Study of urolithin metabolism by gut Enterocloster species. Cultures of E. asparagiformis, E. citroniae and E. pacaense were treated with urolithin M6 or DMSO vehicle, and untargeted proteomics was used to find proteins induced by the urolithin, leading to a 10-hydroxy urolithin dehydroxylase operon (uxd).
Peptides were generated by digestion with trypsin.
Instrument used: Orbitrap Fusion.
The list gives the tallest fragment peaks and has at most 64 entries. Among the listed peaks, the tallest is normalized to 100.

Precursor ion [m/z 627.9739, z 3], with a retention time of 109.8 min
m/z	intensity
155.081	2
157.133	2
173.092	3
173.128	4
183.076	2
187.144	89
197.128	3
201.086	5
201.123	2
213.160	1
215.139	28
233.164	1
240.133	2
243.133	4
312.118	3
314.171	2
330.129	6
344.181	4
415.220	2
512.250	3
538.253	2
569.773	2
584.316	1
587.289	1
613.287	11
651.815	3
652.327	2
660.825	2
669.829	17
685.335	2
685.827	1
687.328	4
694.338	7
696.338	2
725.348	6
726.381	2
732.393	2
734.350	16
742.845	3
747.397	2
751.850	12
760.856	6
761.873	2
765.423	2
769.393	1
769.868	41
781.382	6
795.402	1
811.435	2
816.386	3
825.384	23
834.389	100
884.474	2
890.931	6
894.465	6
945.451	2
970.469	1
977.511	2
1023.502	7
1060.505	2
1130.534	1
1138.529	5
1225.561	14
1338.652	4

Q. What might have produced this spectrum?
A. TLEAELSDELSRKEDF (0.99)

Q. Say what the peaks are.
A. 173.092 int. EA-CO | 173.128 int. LS-CO | 183.076 int. EA-H2O | 187.144 a2 | 197.128 b2-H2O | 201.086 int. EA | 201.123 int. LS | 215.139 b2 | 243.133 int. LE | 312.118 int. EAE-H2O | 314.171 int. LEA | 330.129 int. EAE | 344.181 b3 | 415.220 b4 | 538.253 y4 | 569.773 y9++ | 613.287 y10++ | 660.825 y11-H2O++ | 669.829 y11++ | 725.348 y12-H2O++ | 734.350 y12++ | 760.856 y13-H2O++ | 769.868 y13++ | 781.382 y6 | 825.384 y14-H2O++ | 834.389 y14++ | 890.931 y15++ | 894.465 y7 | 1023.502 y8 | 1138.529 y9 | 1225.561 y10 | 1338.652 y11

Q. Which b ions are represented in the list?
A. b2, b3 and b4.

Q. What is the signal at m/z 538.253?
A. At m/z 538.253 the ion is y4, which denotes the last 4 residues (KEDF), charge 1+.

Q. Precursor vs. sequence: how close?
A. The calculated m/z comes out at 627.9741, for an error of -0.3 ppm.